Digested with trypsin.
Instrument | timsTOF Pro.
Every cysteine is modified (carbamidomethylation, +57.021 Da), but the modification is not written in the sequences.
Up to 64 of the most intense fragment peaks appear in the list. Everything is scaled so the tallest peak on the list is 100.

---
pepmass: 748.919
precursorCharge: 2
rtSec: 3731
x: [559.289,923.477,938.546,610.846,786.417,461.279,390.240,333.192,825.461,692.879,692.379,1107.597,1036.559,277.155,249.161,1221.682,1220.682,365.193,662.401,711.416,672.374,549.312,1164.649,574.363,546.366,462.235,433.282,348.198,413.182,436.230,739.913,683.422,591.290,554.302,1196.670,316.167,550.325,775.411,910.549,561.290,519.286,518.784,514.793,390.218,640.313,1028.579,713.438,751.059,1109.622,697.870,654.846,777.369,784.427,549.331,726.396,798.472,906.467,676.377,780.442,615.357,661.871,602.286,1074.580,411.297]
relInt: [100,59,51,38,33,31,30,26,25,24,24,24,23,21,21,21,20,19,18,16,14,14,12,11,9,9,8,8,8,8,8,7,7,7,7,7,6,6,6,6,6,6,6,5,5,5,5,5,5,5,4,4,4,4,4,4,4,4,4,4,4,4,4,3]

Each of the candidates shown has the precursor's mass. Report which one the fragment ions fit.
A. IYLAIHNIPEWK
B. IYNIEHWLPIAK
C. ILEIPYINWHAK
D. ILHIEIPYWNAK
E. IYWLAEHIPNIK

Candidate A. Tally of matched b and y ions: 21 for A, 4 for B, 1 for C, 1 for D and 4 for E.

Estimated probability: 99%
Labelled peaks:
249.161 a2
277.155 b2
316.167 y2-NH3
333.192 y2
365.193 int(IHN)
390.240 b3
413.182 int(PEW)
433.282 a4
436.230 int(AIHN)
461.279 b4
462.235 y3
518.784 y8++
519.286 y8++ 13C
546.366 a5
554.302 y9++
559.289 y4
574.363 b5
610.846 y10++
672.374 y5
683.422 a6
692.379 y11++
692.879 y11++ 13C
711.416 b6
739.913 precursor-H2O++
786.417 y6
825.461 b7
910.549 a8
923.477 y7
938.546 b8
1036.559 y8
1107.597 y9
1164.649 b10
1220.682 y10
1221.682 y10 13C